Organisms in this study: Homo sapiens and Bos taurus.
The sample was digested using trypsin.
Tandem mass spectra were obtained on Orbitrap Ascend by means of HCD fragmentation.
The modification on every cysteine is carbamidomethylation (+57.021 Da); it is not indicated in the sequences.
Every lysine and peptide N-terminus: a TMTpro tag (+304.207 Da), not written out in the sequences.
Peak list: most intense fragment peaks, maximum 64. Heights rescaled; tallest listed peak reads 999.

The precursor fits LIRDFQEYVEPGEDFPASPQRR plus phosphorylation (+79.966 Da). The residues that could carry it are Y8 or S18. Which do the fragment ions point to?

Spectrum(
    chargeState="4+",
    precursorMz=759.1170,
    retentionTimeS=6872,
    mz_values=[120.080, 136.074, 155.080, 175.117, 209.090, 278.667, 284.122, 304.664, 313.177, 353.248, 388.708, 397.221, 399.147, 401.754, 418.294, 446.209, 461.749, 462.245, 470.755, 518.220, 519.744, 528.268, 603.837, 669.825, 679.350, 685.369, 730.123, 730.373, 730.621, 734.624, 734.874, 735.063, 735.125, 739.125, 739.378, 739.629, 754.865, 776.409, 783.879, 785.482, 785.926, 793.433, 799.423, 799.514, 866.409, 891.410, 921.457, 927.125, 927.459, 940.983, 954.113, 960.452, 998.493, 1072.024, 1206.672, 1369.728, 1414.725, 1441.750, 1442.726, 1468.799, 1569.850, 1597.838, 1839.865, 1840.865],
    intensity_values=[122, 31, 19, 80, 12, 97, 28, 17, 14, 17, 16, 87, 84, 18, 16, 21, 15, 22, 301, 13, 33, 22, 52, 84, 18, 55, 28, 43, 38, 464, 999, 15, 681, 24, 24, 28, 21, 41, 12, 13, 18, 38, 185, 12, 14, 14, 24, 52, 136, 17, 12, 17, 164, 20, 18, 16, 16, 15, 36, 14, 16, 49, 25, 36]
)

The ions b8^2 at 685.369, b10^2 at 799.423 and b14^2 at 998.493 fit S18 and not Y8. The site is S18, and the peptide is written LIRDFQEYVEPGEDFPAS[+79.9663]PQRR.

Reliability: 0.99
Interpreted peaks: 175.117 y1, 278.667 y4^2, 891.410 y7, 446.209 y7^2, 519.744 y8^2, 418.294 b1, 401.754 b4^2, 1206.672 b7, 603.837 b7^2, 1369.728 b8, 685.369 b8^2, 1468.799 b9, 1597.838 b10, 799.423 b10^2, 940.983 b13^2, 998.493 b14^2, 1072.024 b15^2, 313.177 y5-98^2, 793.433 y7-98, 397.221 y7-98^2, 470.755 y8-98^2, 528.268 y9-98^2, 669.825 y12-98^2, 783.879 y14-98^2, 785.482 b4-17, 1569.850 a10, 734.624 prec-98^4, 754.865 prec-17^4, 155.080 int. PG, 284.122 int. EPG, 399.147 int. PGED, 120.080 imm. F, 136.074 imm. Y, 734.874 prec-98^4 isotope, 735.125 prec-98^4 2nd isotope